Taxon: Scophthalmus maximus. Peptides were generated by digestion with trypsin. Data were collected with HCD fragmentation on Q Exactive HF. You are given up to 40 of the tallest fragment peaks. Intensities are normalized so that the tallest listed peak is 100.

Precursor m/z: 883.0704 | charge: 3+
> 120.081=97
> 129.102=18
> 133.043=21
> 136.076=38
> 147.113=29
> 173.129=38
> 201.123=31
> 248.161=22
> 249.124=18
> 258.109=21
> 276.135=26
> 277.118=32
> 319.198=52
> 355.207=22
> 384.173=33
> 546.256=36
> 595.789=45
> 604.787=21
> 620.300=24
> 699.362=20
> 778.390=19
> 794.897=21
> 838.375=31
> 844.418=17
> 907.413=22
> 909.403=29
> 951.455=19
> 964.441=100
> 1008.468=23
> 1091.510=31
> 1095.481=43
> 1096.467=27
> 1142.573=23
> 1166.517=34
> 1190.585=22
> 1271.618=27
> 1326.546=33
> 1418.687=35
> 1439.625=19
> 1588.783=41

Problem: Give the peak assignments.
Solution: y(1) +K at 147.113 | y(2) +T at 248.161 | y(3) +A at 319.198 | y(8) at 907.413 | y(9) +G at 964.441 | y(10) +M at 1095.481 | y(11) +A at 1166.517 | y(12) +C(+57.02) at 1326.546 | y(13) +L at 1439.625 | b(2) +FE at 277.118 | b(8) at 909.403 | b(9) +V at 1008.468 | y(1)-H2O at 129.102 | y(4)-NH3(2+) at 201.123 | b(10)-H2O at 1091.510 | a(2) at 249.124 | internal EAG at 258.109 | imm(F) at 120.081 | imm(C(cam)) at 133.043

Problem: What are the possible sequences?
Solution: FEAGEDFLVTVLC(+57.02)AMGEEC(+57.02)AVATK
Estimated probability: 0.99
Another precursor seems to contribute: FQSSAVM(+15.99)ALQEASEAYLVGLFEDTNLC(+57.02)AIHAK (4+, m/z 883.18): b(2) at 276.135 | y(3) at 355.207 | b(6) at 620.300 | y(6) at 699.362 | b(8) at 838.375 | b(9) at 951.455 | y(14) at 1588.783